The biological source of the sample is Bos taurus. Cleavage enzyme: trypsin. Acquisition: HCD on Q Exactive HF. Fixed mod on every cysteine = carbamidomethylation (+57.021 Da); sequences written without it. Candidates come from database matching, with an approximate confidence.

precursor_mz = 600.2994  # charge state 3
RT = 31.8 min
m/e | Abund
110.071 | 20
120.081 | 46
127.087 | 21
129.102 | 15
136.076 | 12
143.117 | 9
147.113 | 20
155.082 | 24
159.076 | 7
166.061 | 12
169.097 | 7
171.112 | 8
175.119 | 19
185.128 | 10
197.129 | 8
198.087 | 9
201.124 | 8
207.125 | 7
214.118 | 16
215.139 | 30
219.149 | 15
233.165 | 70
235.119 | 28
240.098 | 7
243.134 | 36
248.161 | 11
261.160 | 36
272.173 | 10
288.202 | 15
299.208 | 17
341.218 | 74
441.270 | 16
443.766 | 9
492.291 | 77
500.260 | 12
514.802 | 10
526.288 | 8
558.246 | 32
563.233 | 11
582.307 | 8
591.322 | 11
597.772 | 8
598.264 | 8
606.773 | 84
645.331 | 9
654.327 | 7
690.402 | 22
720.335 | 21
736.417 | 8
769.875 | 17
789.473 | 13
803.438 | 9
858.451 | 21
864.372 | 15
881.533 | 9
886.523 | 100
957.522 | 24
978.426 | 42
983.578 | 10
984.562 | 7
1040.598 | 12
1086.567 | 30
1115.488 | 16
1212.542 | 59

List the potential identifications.
#1 IFVGGIPHNCGETELR [99%]

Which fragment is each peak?
110.07 H immonium
120.08 F immonium
175.12 y1
214.12 internal VGG
233.17 a2
261.16 b2
288.20 y2
558.25 y9^2
597.77 y10-H2O^2
598.26 y10-NH3^2
606.77 y10^2
720.34 y13^2
769.88 y14^2
978.43 y8
1115.49 y9
1212.54 y10

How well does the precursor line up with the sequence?
The error is -3.8 ppm relative to the theoretical m/z of 600.3017.

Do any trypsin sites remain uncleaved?
None present.